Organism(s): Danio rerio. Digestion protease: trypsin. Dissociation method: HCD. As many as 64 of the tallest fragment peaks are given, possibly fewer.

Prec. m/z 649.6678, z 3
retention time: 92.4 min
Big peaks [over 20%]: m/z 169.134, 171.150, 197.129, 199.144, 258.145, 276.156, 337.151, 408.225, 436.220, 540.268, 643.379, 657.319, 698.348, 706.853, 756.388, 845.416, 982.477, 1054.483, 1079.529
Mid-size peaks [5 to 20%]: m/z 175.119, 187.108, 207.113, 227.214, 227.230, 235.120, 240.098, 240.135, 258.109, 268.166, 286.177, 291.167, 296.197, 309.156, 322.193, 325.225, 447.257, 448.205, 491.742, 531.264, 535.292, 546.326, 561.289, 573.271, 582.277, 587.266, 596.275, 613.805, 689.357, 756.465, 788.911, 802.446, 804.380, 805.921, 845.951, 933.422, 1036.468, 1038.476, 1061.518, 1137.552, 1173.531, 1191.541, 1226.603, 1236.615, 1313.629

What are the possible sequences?
[-17.0265]-QGAPVVVSFPHFHLGDEK (confidence 99%)

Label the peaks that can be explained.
[(169.134, "int(PV-CO)"), (1079.529, "y_9+"), (408.225, "a_5+"), (540.268, "y_9++"), (337.151, "b_4+"), (197.129, "int(PV)"), (436.220, "b_5+"), (845.416, "y_7+"), (698.348, "y_6+"), (171.150, "int(VV-CO)"), (756.388, "y_13++"), (258.145, "y_2-H2O+"), (276.156, "y_2+"), (706.853, "y_12++"), (199.144, "int(VV)"), (657.319, "y_11++"), (982.477, "y_8+"), (1313.629, "y_11+"), (309.156, "a_4+"), (491.742, "y_8++"), (235.120, "int(PH)"), (286.177, "int(VVS)"), (296.197, "int(PVV)"), (268.166, "int(APV)"), (561.289, "y_5+"), (613.805, "y_10++"), (448.205, "y_4+"), (240.098, "b_3+"), (535.292, "b_6+"), (1226.603, "y_10+"), (1061.518, "y_9-H2O+"), (689.357, "int(PHFHLG)"), (531.264, "y_9-H2O++"), (805.921, "y_14++"), (187.108, "int(VS)")]

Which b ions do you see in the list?
b3, b4, b5 and b6.

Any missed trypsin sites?
The peptide contains none.

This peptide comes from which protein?
Lysosome membrane protein 2 isoform X1 (scarb2b, A0A2R8Q7M1), residues 339 to 356.

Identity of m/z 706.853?
m/z 706.853 is identified as y_12++, representing the last 12 residues (VSFPHFHLGDEK), charge 2+.